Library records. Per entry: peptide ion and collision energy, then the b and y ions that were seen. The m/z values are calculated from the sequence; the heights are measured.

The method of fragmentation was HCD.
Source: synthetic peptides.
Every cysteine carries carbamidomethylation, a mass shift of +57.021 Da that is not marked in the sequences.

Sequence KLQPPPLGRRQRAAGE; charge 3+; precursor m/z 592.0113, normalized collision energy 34
148.060 0.06 "y1"
205.082 0.01 "y2"
242.186 0.07 "b2"
252.132 0.01 "y5^2"
370.245 0.15 "b3"
394.212 0.01 "y7^2"
467.298 0.01 "b4"
472.263 0.01 "y8^2"
503.257 0.01 "y5"
605.842 0.02 "y11^2"
631.316 0.01 "y6"
654.368 0.14 "y12^2"
702.895 1.00 "y13^2"
766.924 0.26 "y14^2"
787.417 0.01 "y7"
823.466 0.16 "y15^2"

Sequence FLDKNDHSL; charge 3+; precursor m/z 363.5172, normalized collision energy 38
110.071 1.00 "immonium H"
132.102 0.32 "y1"
219.134 0.28 "y2"
261.160 0.03 "b2"
356.193 0.26 "y3"
357.182 0.05 "y6^2"
414.696 0.04 "y7^2"
471.220 0.10 "y4"
585.263 0.19 "y5"
713.358 0.08 "y6"
828.385 0.11 "y7"

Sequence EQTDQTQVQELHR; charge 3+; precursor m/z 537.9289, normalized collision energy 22
175.119 0.02 "y1"
258.108 0.06 "b2"
341.685 0.03 "y5^2"
391.219 0.05 "y6^2"
425.262 0.02 "y3"
455.249 0.07 "y7^2"
505.773 0.34 "y8^2"
554.305 0.03 "y4"
569.802 0.21 "y9^2"
627.315 0.44 "y10^2"
677.839 1.00 "y11^2"
682.363 0.07 "y5"
781.432 0.04 "y6"

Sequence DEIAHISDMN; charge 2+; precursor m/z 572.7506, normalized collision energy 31
133.061 1.00 "y1"
245.077 0.33 "b2"
264.101 0.11 "y2"
358.161 0.05 "b3"
379.128 0.01 "y3"
429.198 0.03 "b4"
441.204 0.02 "b8^2"
466.160 0.01 "y4"
566.257 0.35 "b5"
579.244 0.01 "y5"
679.341 0.27 "b6"
716.303 0.05 "y6"
766.373 0.10 "b7"
787.340 0.08 "y7"
881.400 0.71 "b8"
900.424 0.09 "y8"
1012.440 0.18 "b9"

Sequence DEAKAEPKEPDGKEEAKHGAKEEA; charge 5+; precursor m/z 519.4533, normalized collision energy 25
245.077 0.09 "b2"
371.174 0.18 "b7^2"
371.180 0.18 "y7^2"
435.222 0.04 "b8^2"
435.227 0.04 "y8^2"
461.900 1.00 "y13^3"
470.746 0.02 "y9^2"
499.743 0.09 "b9^2"
500.243 0.07 "y14^3"
515.246 0.06 "b5"
532.594 0.13 "y15^3"
535.267 0.04 "y10^2"
548.269 0.04 "b10^2"
575.604 0.04 "b16^3"
575.608 0.04 "y16^3"
599.789 0.16 "y11^2"
604.294 0.07 "y6"
605.783 0.62 "b11^2"
618.302 0.13 "b17^3"
618.306 0.13 "y17^3"
634.294 0.03 "b12^2"
644.289 0.30 "b6"
650.657 0.03 "y18^3"
698.341 0.02 "b13^2"
741.341 0.03 "b7"
741.353 0.03 "y7"

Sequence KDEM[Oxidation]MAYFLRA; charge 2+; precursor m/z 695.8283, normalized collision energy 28
244.129 0.49 "b2"
246.156 0.21 "y2"
359.240 0.22 "y3"
373.172 0.34 "b3"
506.309 0.57 "y4"
520.207 0.07 "b4"
651.305 0.46 "b10^2"
669.372 0.80 "y5"
722.285 0.15 "b6"
740.409 1.00 "y6"
871.449 0.45 "y7"
885.348 0.23 "b7"
1018.485 0.41 "y8"
1032.417 0.14 "b8"
1145.501 0.07 "b9"
1147.527 0.41 "y9"
1262.554 0.60 "y10"

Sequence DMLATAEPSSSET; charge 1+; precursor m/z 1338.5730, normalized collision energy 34
120.066 0.01 "y1"
247.075 0.22 "b2"
249.108 0.03 "y2"
336.140 0.03 "y3"
360.159 0.32 "b3"
423.172 0.05 "y4"
431.196 0.18 "b4"
510.204 0.03 "y5"
532.244 0.09 "b5"
603.281 0.08 "b6"
607.257 1.00 "y6"
732.323 0.05 "b7"
736.300 0.04 "y7"
807.337 0.01 "y8"
829.376 0.01 "b8"
908.384 0.01 "y9"
979.421 0.01 "y10"

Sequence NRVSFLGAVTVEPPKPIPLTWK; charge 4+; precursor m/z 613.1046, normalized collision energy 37
147.113 0.35 "y1"
271.151 0.05 "b2"
333.192 0.24 "y2"
434.240 0.15 "y3"
457.252 0.21 "b4"
491.808 0.06 "y8^2"
547.324 0.04 "y4"
588.861 1.00 "y10^2"
604.320 0.83 "b5"
644.377 0.64 "y5"
653.382 0.11 "y11^2"
717.404 0.18 "b6"
753.440 0.23 "y13^2"
774.426 0.61 "b7"
845.463 0.54 "b8"
854.513 0.38 "y7"
944.531 0.06 "b9"
982.608 0.07 "y8"
1079.661 0.13 "y9"
1176.714 0.39 "y10"

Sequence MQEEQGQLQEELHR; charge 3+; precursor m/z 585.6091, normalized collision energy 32
156.593 0.03 "y2^2"
175.119 0.75 "y1"
260.106 0.52 "b2"
312.178 0.43 "y2"
389.149 0.15 "b3"
406.206 0.06 "y6^2"
425.262 0.35 "y3"
462.749 0.15 "y7^2"
518.192 0.12 "b4"
526.778 0.03 "y8^2"
554.305 0.45 "y4"
555.289 0.22 "y9^2"
619.318 0.20 "y10^2"
646.250 0.08 "b5"
683.347 1.00 "y5"
683.839 0.20 "y11^2"
703.272 0.06 "b6"
748.360 0.28 "y12^2"
811.406 0.77 "y6"
831.330 0.09 "b7"
924.490 0.58 "y7"
1052.548 0.09 "y8"
1109.570 0.35 "y9"
1237.628 0.06 "y10"

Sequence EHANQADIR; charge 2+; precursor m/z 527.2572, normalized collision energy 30
175.119 0.13 "y1"
267.109 0.48 "b2"
288.203 0.98 "y2"
338.146 0.09 "b3"
462.736 0.25 "y8^2"
716.369 0.34 "y6"
766.311 0.13 "b7"
787.406 1.00 "y7"

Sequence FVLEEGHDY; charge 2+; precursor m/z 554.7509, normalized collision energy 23
182.081 0.07 "y1"
247.144 0.48 "b2"
297.108 0.01 "y2"
360.228 0.06 "b3"
431.682 0.12 "y7^2"
434.167 0.01 "y3"
464.214 0.01 "b8^2"
481.217 0.01 "y8^2"
489.271 0.03 "b4"
491.188 0.05 "y4"
618.313 0.01 "b5"
620.231 0.13 "y5"
749.274 0.23 "y6"
812.394 0.01 "b7"
862.358 1.00 "y7"
927.421 0.02 "b8"
961.426 0.06 "y8"

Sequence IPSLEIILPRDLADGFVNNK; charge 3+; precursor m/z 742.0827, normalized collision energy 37
147.113 0.49 "y1"
211.144 0.67 "b2"
261.156 1.00 "y2"
298.176 0.72 "b3"
375.199 0.72 "y3"
474.267 0.19 "y4"
540.303 0.59 "b5"
653.387 0.26 "b6"
673.347 0.29 "y12^2"
678.357 0.45 "y6"
729.889 0.22 "y13^2"
786.431 0.35 "y14^2"
793.384 0.12 "y7"
842.973 0.17 "y15^2"
907.494 0.42 "y16^2"
964.036 0.18 "y17^2"
1007.552 0.56 "y18^2"
1345.686 0.24 "y12"

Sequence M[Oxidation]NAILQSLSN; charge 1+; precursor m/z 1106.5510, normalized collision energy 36
220.093 0.10 "y2"
262.086 0.72 "b2"
333.123 1.00 "b3"
446.207 0.25 "b4"
559.291 0.04 "b5"